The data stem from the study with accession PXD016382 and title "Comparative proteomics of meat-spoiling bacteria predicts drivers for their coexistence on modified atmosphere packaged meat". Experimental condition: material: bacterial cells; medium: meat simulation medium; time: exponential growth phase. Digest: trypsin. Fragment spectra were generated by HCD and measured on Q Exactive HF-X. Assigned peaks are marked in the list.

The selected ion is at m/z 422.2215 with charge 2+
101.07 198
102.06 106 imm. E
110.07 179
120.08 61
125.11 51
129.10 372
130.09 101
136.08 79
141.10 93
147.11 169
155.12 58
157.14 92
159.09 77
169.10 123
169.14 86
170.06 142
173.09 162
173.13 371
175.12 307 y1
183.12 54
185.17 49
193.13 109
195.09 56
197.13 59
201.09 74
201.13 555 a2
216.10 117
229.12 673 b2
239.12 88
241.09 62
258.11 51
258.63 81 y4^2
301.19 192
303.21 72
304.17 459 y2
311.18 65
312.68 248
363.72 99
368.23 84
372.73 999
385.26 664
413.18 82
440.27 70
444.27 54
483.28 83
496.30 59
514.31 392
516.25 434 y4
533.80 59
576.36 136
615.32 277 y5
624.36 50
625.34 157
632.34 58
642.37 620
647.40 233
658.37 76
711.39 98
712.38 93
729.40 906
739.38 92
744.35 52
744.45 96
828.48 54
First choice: VEVPDER
Estimated probability: 98%
Modified residues: none
Elemental formula: C35H58N10O14
Calculated monoisotopic mass: 842.4134 Da
Matched intensity: 24%
Bond coverage: 4 of 6
From protein: Ribosome-binding ATPase YchF (engD, A0A1D2KFK5)
Organism: Brochothrix thermosphacta
Observed mass: 842.428 Da
Order not shown by the fragments: V1-E2, P4-D5
Probable co-eluting peptide: VPAFKPGK/2 at m/z 422.26, with 147.11 y1, 197.13 b2, 301.19 y3, 576.36 y5, 647.40 y6, 744.45 y7